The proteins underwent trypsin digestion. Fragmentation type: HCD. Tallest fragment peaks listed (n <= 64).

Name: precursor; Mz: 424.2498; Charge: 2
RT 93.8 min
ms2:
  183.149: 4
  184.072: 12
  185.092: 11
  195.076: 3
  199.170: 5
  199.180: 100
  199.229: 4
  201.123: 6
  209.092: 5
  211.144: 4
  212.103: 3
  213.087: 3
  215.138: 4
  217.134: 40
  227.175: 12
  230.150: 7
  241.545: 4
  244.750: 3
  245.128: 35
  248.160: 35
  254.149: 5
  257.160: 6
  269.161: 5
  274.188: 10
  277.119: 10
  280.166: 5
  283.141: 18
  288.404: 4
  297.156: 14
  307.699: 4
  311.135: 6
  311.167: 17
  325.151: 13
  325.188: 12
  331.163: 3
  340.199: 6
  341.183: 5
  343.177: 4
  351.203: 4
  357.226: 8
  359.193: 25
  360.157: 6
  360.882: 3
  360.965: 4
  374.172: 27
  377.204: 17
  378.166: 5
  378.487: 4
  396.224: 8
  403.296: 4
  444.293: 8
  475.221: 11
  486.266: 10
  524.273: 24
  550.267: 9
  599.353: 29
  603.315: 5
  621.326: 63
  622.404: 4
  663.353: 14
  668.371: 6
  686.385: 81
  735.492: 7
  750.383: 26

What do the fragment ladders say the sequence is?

The precursor ion at m/z 424.2498 carries charge 2+, so its neutral mass is 846.485 Da.

y ions: C-terminus first, starting mass water plus a proton (19.018):
y2 248.160: +229.142 = a gap consistent with K + T
y3 377.204: +129.044 = E
y4 524.273: +147.069 = F
y5 621.326: +97.053 = P
Subtracting the last y ion from MH+: 226.17 = perhaps L/I + L/I

Reading, N- to C-terminus: (226.17 Da)PFE(229.142 Da) (unresolved stretches are given as masses).

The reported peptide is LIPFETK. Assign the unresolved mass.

LI accounts for the 226.17 gap (calc. 226.168).
TK accounts for the 229.142 gap (calc. 229.143).
Peptide mass: 846.485 Da (calculated).

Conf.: strong, 95%
Fragment matches: 199.180: a2, 227.175: b2, 230.150: y2-H2O, 248.160: y2, 311.167: y5(2+), 359.193: y3-H2O, 360.157: int. FET-H2O, 374.172: int. PFE, 377.204: y3, 378.166: int. FET, 475.221: int. PFET, 524.273: y4, 603.315: y5-H2O, 621.326: y5